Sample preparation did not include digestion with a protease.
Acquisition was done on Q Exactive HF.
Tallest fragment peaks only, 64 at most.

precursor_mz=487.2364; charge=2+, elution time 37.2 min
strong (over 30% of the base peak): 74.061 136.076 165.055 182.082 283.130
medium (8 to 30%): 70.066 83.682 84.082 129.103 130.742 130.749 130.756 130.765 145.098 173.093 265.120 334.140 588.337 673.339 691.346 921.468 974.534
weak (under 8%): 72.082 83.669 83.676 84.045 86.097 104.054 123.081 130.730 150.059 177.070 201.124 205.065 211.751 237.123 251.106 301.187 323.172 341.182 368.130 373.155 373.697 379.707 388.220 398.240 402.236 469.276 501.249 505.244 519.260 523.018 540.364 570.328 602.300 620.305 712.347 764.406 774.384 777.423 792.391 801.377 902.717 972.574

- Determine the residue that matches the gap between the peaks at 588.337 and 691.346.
  The distance between the peaks is 103.009, which fits the residue mass of cysteine (C), 103.009.

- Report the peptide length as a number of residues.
  Residues: 9.

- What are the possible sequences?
  TAKSVTCTY
ID confidence: firm
Lower-ranked matches: none in contention

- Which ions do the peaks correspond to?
  182.082 y1; 283.130 y2; 801.377 y7; 173.093 b2; 301.187 b3; 388.220 b4; 588.337 b6; 691.346 b7; 792.391 b8; 265.120 y2-H2O; 368.130 y3-H2O; 469.276 b5-H2O; 570.328 b6-H2O; 673.339 b7-H2O; 774.384 b8-H2O; 74.061 a1; 145.098 a2; 177.070 internal-TC-CO; 201.124 internal-VT; 205.065 internal-TC; 72.082 Imm-V; 84.082 Imm-K-NH3; 136.076 Imm-Y

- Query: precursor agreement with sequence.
  With a calculated m/z of 487.2366, the error comes to -0.4 ppm.

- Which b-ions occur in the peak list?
  b2, b3, b4, b6, b7 and b8.

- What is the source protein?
  Cellular tumor antigen p53 (TP53, P04637), residues 118 to 126.

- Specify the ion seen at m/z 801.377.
  m/z 801.377 is labelled y7, which refers to the last 7 residues (KSVTCTY), charge 1+.